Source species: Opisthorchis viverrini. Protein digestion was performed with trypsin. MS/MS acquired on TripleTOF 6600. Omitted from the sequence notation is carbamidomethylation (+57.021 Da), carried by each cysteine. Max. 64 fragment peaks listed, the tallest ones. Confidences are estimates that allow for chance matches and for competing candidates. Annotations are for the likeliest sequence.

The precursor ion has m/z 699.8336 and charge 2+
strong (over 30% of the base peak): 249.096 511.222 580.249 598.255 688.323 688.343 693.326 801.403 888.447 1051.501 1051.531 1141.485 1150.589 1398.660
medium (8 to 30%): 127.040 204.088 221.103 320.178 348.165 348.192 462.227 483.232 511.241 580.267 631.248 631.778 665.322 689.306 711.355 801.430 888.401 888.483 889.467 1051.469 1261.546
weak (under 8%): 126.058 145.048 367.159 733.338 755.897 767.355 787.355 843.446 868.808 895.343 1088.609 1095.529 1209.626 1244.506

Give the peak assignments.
[(462.23, "y_4"), (688.32, "y_6"), (801.40, "y_7"), (888.45, "y_8"), (1051.50, "y_9"), (1150.59, "y_10"), (249.10, "b_2"), (348.17, "b_3"), (511.22, "b_4"), (598.26, "b_5"), (711.36, "b_6"), (1095.53, "b_10"), (580.25, "b_5-H2O"), (693.33, "b_6-H2O"), (221.10, "a_2"), (320.18, "a_3"), (483.23, "a_4"), (1398.66, "precursor")]

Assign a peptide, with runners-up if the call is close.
{"(-17.03)-QHVYSLPESAER": 0.99}

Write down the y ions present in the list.
y4, y6, y7, y8, y9 and y10.

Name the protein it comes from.
BRO1 domain-containing protein (T265_08792, A0A074ZIZ3), residues 496 to 507 (shared; other genes: 1).